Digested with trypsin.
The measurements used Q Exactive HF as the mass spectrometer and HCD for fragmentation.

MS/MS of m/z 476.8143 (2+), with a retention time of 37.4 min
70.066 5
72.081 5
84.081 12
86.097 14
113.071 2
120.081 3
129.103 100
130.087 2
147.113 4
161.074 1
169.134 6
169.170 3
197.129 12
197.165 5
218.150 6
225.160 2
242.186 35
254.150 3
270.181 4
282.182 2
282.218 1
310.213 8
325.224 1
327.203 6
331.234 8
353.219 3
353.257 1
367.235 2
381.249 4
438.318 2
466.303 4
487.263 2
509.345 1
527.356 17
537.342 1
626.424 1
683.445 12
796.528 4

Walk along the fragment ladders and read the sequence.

Precursor record: m/z 476.8143 | charge 2+ | neutral mass 951.614 Da.

For the y series, read from the C-terminus and start from water plus a proton (19.018):
y1 147.113: +128.095 = K
y2 218.150: +71.037 = A
y3 331.234: +113.084 = L/I
y5 527.356: +196.122 = a gap (could be P + V, in either order)
y6 626.424: +99.068 = V
y7 683.445: +57.021 = G
y8 796.528: +113.083 = L/I
Last y -> MH+ (whole peptide): 156.09 = V with the terminal +57.02

b ladder from the N-terminus, baseline proton = 1.007:
b2 270.181: +269.174 = a gap (could be L/I + R, in either order)
b3 327.203: +57.022 = G

These steps get as far as (cam)-VLGV(196.122 Da)LAK, leaving the gaps open. L is written for L/I.

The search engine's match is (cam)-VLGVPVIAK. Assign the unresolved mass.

196.122 Da is PV, whose residues add up to 196.121.
Peptide mass: 951.612 Da (calculated).

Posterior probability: 90%
What each peak is:
- y1, 147.113
- y2, 218.150
- y3, 331.234
- y5, 527.356
- y6, 626.424
- y7, 683.445
- y8, 796.528
- b2, 270.181
- b3, 327.203
- y1-NH3, 130.087
- a1, 129.103
- a2, 242.186
- int VP-CO, 169.134
- int VP, 197.129
- int GVP, 254.150
- int PVI, 310.213
- int GVPV, 353.219
- int LGVP, 367.235
- int PVIA, 381.249
- immonium P, 70.066
- immonium V, 72.081
- immonium K-NH3, 84.081
- immonium L/I, 86.097